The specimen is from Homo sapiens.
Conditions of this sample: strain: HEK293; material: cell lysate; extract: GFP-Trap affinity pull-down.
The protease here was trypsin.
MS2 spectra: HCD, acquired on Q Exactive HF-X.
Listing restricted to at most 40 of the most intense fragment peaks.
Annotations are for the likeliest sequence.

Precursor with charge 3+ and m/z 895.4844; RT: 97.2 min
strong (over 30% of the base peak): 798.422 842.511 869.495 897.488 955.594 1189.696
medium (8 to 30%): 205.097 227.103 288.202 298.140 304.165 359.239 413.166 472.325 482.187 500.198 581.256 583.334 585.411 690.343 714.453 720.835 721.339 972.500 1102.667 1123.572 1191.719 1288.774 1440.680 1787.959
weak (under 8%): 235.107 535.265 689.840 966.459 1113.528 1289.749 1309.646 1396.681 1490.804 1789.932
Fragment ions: y_2+ +LR = 288.20, y_3+ +A = 359.24, y_4+ +L = 472.33, y_5+ +L = 585.41, y_6+ +E = 714.45, y_7+ +Q = 842.51, y_8+ +L = 955.59, y_9+ +F = 1102.67, y_10+ +S = 1189.70, y_11+ +V = 1288.77, y_13+ +DS = 1490.80, y_16+ +PEA = 1787.96, b_5+ = 583.33, b_7+ +SQ = 798.42, b_8+ +V = 897.49, b_10+ +PE = 1123.57, b_12+ +AD = 1309.65, b_13+ +S = 1396.68, b_13-H2O++ = 689.84, b_13-NH3++ = 690.34, a_8+ = 869.50, int. PE = 227.10, int. SF = 235.11, int. PEA = 298.14, int. PEAD = 413.17, int. PEADS = 500.20
Candidate peptides:
#1 ARQNLSQVPEADSVSFLQELLALR [near certain, 99%]
Molecular formula: C117H194N34O38
Precursor error: +0.8 ppm
Protein's organism: Homo sapiens
Observed mass: 2683.431 Da